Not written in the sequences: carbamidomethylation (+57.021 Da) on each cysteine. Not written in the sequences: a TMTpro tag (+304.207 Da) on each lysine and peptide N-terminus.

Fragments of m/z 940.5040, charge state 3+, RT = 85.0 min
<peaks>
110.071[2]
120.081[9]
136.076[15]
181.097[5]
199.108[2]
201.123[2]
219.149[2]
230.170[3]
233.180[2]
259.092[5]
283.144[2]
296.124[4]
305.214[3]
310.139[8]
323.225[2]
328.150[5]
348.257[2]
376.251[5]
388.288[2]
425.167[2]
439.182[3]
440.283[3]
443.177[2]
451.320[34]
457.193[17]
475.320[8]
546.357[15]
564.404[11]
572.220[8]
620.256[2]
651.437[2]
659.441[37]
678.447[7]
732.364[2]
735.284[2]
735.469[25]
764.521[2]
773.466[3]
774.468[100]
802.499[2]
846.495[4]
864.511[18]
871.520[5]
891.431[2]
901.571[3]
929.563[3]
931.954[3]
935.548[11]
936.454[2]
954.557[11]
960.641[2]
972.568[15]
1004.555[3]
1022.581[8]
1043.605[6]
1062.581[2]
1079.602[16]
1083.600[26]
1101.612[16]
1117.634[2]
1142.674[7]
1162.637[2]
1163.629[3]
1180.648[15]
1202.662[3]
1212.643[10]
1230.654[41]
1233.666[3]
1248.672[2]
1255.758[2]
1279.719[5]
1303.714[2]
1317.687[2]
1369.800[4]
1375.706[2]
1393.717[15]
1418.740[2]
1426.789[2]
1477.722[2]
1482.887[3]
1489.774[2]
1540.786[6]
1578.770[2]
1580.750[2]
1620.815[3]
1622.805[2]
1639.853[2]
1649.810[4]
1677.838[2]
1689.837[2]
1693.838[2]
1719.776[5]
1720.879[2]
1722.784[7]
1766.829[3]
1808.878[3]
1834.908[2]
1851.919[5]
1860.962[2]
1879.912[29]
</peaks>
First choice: AVAIDPTEEYFVTGSAEGNIK (prob. 0.99)
Mods: only the fixed ones | Chemical formula: C114[13C]14H201N25[15N]4O41 | Calculated mass: 2818.4886 Da | Mass error: +0.6 ppm | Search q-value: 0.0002 | Protein: DmX-like protein 1 (Dmxl1, A0A8I5ZU67) | Protein's organism: Rattus norvegicus | Precursor neutral mass: 2818.490 Da | Order not shown by the fragments: none
Annotation: 120.081 = F immonium, 136.076 = Y immonium, 181.097 = int(PT-H2O), 199.108 = int(PT), 201.123 = int(VT), 259.092 = int(EE), 305.214 = tag ion, 310.139 = int(PTE-H2O), 328.150 = int(PTE), 348.257 = a1, 376.251 = b1, 443.177 = int(DPTE), 451.320 = y1, 457.193 = int(PTEE), 475.320 = b2, 546.357 = b3, 564.404 = y2, 620.256 = int(PTEEY), 659.441 = b4, 678.447 = y3, 735.469 = y4, 774.468 = b5, 846.495 = y5-H2O, 864.511 = y5, 871.520 = b6, 935.548 = y6, 954.557 = b7-H2O, 972.568 = b7, 1022.581 = y7, 1062.581 = y8-NH3, 1079.602 = y8, 1083.600 = b8-H2O, 1101.612 = b8, 1162.637 = y9-H2O, 1163.629 = y9-NH3, 1180.648 = y9, 1202.662 = a9, 1212.643 = b9-H2O, 1230.654 = b9, 1279.719 = y10, 1375.706 = b10-H2O, 1393.717 = b10, 1426.789 = y11, 1540.786 = b11, 1639.853 = b12

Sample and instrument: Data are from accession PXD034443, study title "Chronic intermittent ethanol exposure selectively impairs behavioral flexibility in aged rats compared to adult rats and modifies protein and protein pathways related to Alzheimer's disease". Species of origin: Rattus norvegicus. Protease: trypsin. These spectra were measured on Q Exactive HF.